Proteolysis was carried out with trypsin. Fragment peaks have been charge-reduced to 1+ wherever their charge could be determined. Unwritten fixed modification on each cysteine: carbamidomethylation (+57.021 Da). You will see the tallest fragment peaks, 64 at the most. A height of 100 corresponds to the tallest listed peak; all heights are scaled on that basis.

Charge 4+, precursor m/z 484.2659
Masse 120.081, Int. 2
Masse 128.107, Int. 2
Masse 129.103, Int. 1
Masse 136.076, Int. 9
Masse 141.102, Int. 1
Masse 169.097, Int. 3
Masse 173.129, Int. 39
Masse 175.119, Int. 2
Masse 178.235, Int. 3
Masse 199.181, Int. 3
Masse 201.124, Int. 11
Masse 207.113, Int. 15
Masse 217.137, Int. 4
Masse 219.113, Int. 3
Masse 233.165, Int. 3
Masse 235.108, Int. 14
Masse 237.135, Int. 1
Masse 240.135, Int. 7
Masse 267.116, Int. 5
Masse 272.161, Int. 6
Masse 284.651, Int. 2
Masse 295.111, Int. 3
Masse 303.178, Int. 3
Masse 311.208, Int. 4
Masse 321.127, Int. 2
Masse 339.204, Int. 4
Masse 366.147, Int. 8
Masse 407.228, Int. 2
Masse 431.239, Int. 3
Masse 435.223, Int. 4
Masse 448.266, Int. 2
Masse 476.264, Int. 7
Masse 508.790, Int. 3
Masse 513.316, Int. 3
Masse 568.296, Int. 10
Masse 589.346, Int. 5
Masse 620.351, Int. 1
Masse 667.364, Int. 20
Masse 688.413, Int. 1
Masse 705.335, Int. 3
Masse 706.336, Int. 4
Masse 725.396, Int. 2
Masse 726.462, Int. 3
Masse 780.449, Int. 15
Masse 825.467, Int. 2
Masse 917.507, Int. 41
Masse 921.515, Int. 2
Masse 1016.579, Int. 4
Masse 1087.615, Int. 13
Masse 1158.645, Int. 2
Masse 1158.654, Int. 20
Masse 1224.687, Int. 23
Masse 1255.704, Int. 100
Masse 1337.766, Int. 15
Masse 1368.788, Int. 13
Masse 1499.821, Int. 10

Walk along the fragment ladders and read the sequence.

The precursor, m/z 484.2659 with charge state 4+, has neutral mass 1933.034 Da.

y series, C-terminal end first, starting from the mass of water plus a proton (19.018):
y1 175.119: +156.101 = R
y2 303.178: +128.059 = Q
y3 431.239: +128.061 = Q
y4 568.296: +137.057 = H
y5 667.364: +99.068 = V
y6 780.449: +113.085 = L/I
y7 917.507: +137.058 = H
y8 1016.579: +99.072 = V
y9 1087.615: +71.036 = A
y10 1158.645: +71.030 = A
y11 1255.704: +97.059 = P
y12 1368.788: +113.084 = L/I
y13 1499.821: +131.033 = M
From the final y ion to the full peptide (MH+): 434.22 = unidentified residues

The b series is read from the N-terminus and starts from a proton (1.007):
b2 201.124: +200.117 = possibly L/I + S, or T + V
b3 272.161: +71.037 = A
b4 435.223: +163.062 = Y

Reading, N- to C-terminus: [gap 200.117]AYMLPAAVHLVHQQR (unresolved stretches are given as masses). L stands for leucine or isoleucine, which have the same mass.

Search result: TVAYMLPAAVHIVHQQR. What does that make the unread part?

Gap 200.117 -> TV (200.116)
Peptide mass: 1933.036 Da (calculated).

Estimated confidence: 0.99
Assignments: 136.076 (immonium Y) | 141.102 (int(PA-CO)) | 169.097 (int(PA)) | 173.129 (a2) | 175.119 (y1) | 201.124 (b2) | 207.113 (int(AY-CO)) | 235.108 (int(AY)) | 237.135 (int(VH)) | 240.135 (int(PAA)) | 267.116 (int(YM-CO)) | 272.161 (b3) | 284.651 (y4++) | 295.111 (int(YM)) | 303.178 (y2) | 339.204 (int(PAAV)) | 366.147 (int(AYM)) | 407.228 (a4) | 431.239 (y3) | 435.223 (b4) | 476.264 (int(PAAVH)) | 508.790 (y8++) | 568.296 (y4) | 589.346 (int(PAAVHI)) | 667.364 (y5) | 780.449 (y6) | 917.507 (y7) | 1016.579 (y8) | 1087.615 (y9) | 1158.645 (y10) | 1255.704 (y11) | 1368.788 (y12) | 1499.821 (y13)